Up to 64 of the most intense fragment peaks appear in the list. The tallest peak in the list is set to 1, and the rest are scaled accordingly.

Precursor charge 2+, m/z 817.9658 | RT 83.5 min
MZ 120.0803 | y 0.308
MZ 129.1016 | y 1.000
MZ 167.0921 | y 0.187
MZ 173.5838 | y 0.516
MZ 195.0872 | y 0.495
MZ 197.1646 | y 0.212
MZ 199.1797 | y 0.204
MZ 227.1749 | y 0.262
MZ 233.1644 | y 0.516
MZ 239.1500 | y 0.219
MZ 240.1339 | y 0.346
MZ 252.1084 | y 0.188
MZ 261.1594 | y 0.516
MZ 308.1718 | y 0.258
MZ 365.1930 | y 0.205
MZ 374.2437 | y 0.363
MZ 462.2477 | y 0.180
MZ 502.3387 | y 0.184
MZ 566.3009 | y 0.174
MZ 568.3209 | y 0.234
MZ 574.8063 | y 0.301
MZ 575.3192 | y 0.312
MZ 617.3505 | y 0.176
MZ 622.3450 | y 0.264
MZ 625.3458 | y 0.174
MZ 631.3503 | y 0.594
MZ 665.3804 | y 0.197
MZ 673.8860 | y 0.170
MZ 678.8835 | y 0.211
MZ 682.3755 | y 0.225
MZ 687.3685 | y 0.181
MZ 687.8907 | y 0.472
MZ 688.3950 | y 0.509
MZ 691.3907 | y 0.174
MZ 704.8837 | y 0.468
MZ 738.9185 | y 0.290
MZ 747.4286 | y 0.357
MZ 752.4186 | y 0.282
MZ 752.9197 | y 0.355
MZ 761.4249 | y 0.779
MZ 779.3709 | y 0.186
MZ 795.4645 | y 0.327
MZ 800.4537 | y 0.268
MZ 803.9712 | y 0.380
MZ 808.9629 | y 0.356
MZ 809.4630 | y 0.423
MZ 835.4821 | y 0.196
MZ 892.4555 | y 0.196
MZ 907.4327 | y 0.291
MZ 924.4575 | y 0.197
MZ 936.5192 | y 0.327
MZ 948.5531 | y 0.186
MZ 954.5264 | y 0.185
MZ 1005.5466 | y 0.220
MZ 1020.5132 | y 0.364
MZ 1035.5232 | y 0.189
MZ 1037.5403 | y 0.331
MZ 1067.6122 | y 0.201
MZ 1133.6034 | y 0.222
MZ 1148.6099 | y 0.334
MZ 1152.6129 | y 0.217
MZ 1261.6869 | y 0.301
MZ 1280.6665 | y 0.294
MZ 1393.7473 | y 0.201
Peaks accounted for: none made
Best candidate: unidentified

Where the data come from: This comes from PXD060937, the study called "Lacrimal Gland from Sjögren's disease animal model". Source organism: Mus musculus. Experimental condition: material: lacrimal gland; strain: BALB/c; health: healthy control; time: 38 weeks of age; extract: urea lysate, S-Trap tryptic digest. Digestion was done with trypsin. Acquisition: HCD on Orbitrap Fusion ETD.